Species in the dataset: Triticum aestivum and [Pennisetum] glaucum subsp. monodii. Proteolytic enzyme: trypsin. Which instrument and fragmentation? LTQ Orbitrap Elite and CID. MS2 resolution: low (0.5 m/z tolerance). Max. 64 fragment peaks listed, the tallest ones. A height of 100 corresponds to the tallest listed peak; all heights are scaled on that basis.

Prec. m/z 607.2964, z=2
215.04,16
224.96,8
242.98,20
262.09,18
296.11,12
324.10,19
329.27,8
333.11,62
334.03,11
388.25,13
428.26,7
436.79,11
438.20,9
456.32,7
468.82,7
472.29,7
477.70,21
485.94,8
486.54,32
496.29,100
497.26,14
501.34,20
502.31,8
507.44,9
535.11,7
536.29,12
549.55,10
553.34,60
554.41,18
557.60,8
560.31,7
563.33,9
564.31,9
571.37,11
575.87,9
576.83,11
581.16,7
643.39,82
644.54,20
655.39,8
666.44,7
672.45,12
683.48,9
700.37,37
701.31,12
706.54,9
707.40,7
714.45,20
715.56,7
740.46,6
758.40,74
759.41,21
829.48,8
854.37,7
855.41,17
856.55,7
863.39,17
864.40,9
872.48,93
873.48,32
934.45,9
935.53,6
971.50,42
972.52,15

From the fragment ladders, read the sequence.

The precursor is at m/z 607.2964, its charge is 2+, and its neutral mass is 1212.578 Da.

Series: y; read from: C-terminus; start: water plus a proton (19.018):
y2 262.09: +243.07 = a mass that would fit D + K/Q, or E + N, or G + W, or R + S
y3 333.11: +71.02 = A
y4 496.29: +163.18 = Y
y5 643.39: +147.10 = F
y6 758.40: +115.01 = D
y7 872.48: +114.08 = N
y8 971.50: +99.02 = V
Gap from the last y ion to MH+: 242.09 = a mass that would fit E + L/I, or K/Q + N

b ladder from the N-terminus, baseline proton = 1.007:
b ion 456.32: +455.31 = a gap, left open
b ion 571.37: +115.05 = D

So far the sequence reads [242.09]VNDFYA[243.07], with masses in place of the unread parts.

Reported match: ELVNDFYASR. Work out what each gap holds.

Gap 242.09 -> EL (242.127)
Gap 243.07 -> SR (243.133)
Peptide mass: 1212.578 Da (calculated).

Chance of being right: 0.99
Ions assigned: [(262.09, "y2"), (333.11, "y3"), (428.26, "a4"), (436.79, "y7++"), (438.20, "b4-H2O"), (456.32, "b4"), (486.54, "y8++"), (496.29, "y4"), (497.26, "y4 isotope"), (553.34, "b5-H2O"), (554.41, "b5-H2O isotope"), (571.37, "b5"), (643.39, "y5"), (644.54, "y5 isotope"), (700.37, "b6-H2O"), (740.46, "y6-H2O"), (758.40, "y6"), (759.41, "y6 isotope"), (854.37, "y7-H2O"), (855.41, "y7-NH3"), (856.55, "y7-NH3 isotope"), (863.39, "b7-H2O"), (872.48, "y7"), (873.48, "y7 isotope"), (934.45, "b8-H2O"), (971.50, "y8"), (972.52, "y8 isotope")]